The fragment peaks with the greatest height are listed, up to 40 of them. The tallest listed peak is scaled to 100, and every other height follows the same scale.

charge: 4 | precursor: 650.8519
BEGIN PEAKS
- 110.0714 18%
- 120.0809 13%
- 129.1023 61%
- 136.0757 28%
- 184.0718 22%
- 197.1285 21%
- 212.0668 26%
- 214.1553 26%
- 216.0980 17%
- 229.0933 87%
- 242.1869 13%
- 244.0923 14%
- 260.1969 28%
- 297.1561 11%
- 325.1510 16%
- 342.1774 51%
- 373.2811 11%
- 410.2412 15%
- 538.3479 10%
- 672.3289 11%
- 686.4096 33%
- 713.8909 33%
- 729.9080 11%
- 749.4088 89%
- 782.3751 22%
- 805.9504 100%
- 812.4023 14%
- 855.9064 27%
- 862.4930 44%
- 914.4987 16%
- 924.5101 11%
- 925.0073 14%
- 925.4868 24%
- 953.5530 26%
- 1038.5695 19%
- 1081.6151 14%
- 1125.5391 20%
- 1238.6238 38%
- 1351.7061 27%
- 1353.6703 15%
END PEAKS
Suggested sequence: QLPKFQDGDLTLYQSNTILRHL (60%)
Peak identities:
BEGIN PEAKS
- 110.0714 18% "H immonium"
- 120.0809 13% "F immonium"
- 129.1023 61% "n/a"
- 136.0757 28% "Y immonium"
- 184.0718 22% "n/a"
- 197.1285 21% "n/a"
- 212.0668 26% "n/a"
- 214.1553 26% "a2"
- 216.0980 17% "n/a"
- 229.0933 87% "n/a"
- 242.1869 13% "n/a"
- 244.0923 14% "n/a"
- 260.1969 28% "n/a"
- 297.1561 11% "n/a"
- 325.1510 16% "n/a"
- 342.1774 51% "n/a"
- 373.2811 11% "n/a"
- 410.2412 15% "n/a"
- 538.3479 10% "y4"
- 672.3289 11% "n/a"
- 686.4096 33% "n/a"
- 713.8909 33% "n/a"
- 729.9080 11% "y12²⁺"
- 749.4088 89% "n/a"
- 782.3751 22% "n/a"
- 805.9504 100% "n/a"
- 812.4023 14% "n/a"
- 855.9064 27% "n/a"
- 862.4930 44% "n/a"
- 914.4987 16% "n/a"
- 924.5101 11% "n/a"
- 925.0073 14% "n/a"
- 925.4868 24% "n/a"
- 953.5530 26% "y8"
- 1038.5695 19% "n/a"
- 1081.6151 14% "y9"
- 1125.5391 20% "b10-NH3"
- 1238.6238 38% "n/a"
- 1351.7061 27% "n/a"
- 1353.6703 15% "n/a"
END PEAKS
Likely interfering peptide: NNLLAGLRGEPMPSELKL (3+, m/z 651.36): b2 229.0933, y2 260.1969, b3 342.1774, y3 373.2811, y6 686.4096, y8 914.4987, b10 1038.5695

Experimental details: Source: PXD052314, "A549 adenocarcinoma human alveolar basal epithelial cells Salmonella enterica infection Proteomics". The study's record names Escherichia coli and Homo sapiens. Protease treatment was omitted before the peptides were measured. Data were collected with HCD fragmentation on Orbitrap Exploris 480.